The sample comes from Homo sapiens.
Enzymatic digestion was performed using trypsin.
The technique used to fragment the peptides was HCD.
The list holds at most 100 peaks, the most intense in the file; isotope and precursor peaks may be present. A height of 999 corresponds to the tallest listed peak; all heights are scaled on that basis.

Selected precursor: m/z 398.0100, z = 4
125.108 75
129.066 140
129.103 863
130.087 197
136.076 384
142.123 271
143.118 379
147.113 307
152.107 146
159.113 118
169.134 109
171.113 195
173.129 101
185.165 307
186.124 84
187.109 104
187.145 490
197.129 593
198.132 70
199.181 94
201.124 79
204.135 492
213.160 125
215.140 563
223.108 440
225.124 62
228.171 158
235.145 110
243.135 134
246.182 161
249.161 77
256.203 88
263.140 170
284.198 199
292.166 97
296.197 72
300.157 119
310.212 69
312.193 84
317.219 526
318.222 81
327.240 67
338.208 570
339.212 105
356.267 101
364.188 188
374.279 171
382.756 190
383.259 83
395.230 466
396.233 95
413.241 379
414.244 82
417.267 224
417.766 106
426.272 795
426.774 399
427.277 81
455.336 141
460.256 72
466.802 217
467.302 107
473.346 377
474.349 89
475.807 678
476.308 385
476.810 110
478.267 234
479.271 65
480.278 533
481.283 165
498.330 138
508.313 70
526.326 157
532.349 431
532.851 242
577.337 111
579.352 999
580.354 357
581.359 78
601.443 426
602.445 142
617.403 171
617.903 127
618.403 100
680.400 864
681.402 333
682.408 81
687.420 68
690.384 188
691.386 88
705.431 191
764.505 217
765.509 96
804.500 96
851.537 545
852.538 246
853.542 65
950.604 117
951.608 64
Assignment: EILGIIVSYKVKVK
How sure: 0.99
PTMs: none
Theoretical neutral mass: 1587.9964 Da
Explained intensity: 61%
Species: Homo sapiens
Precursor neutral mass: 1588.011 Da
Residues the ladder does not order: E1-I2
Fragment annotation: {"129.103": "y_1-H2O", "130.087": "y_1-NH3", "136.076": "immonium Y", "143.118": "int. LG-CO", "147.113": "y_1", "159.113": "int. VS-CO", "171.113": "int. LG", "185.165": "int. IV-CO", "187.109": "int. VS", "213.160": "int. IV", "215.140": "a_2", "225.124": "b_2-H2O", "228.171": "y_2-H2O", "243.135": "b_2", "246.182": "y_2", "284.198": "int. ILG", "292.166": "int. YK", "327.240": "int. VKV", "338.208": "b_3-H2O", "339.212": "b_3-H2O isotope", "356.267": "y_3-H2O", "374.279": "y_3", "382.756": "y_6 2+", "383.259": "y_6 2+ isotope", "395.230": "b_4-H2O", "396.233": "b_4-H2O isotope", "413.241": "b_4", "414.244": "b_4 isotope", "417.267": "y_7-H2O 2+", "417.766": "y_7-H2O 2+ isotope", "426.272": "y_7 2+", "426.774": "y_7 2+ isotope", "427.277": "y_7 2+ 2nd isotope", "455.336": "y_4-H2O", "466.802": "y_8-H2O 2+", "467.302": "y_8-H2O 2+ isotope", "473.346": "y_4", "474.349": "y_4 isotope", "475.807": "y_8 2+", "476.308": "y_8 2+ isotope", "476.810": "y_8 2+ 2nd isotope", "478.267": "int. VSYK", "479.271": "int. VSYK isotope", "498.330": "a_5", "508.313": "b_5-H2O", "526.326": "b_5", "532.349": "y_9 2+", "532.851": "y_9 2+ isotope", "601.443": "y_5", "602.445": "y_5 isotope", "617.403": "y_11 2+", "617.903": "y_11 2+ isotope", "618.403": "y_11 2+ 2nd isotope", "764.505": "y_6", "765.509": "y_6 isotope", "851.537": "y_7", "852.538": "y_7 isotope", "853.542": "y_7 2nd isotope", "950.604": "y_8", "951.608": "y_8 isotope"}